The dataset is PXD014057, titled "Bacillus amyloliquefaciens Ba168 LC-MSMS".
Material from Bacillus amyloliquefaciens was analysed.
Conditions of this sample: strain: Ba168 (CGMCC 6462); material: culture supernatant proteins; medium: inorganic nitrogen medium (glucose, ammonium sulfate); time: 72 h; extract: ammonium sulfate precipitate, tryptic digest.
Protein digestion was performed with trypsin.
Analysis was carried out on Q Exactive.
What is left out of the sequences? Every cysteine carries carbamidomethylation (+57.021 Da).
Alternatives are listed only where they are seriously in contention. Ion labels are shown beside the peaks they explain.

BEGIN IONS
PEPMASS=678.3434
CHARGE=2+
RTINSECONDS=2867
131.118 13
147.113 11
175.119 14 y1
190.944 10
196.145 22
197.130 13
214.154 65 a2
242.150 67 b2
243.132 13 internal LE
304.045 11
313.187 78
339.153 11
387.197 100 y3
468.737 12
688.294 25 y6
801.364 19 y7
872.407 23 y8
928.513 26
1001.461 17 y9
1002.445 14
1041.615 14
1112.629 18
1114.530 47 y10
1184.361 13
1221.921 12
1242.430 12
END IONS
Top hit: QILEAIGEDPDR, 99%
Modifications: none | Formula: C57H94N16O22 | Calculated mass: 1354.6729 Da | Matched intensity: 58% | Bonds covered: 7 of 11 | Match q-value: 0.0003 | Species: Bacillus amyloliquefaciens | Precursor neutral mass: 1354.672 Da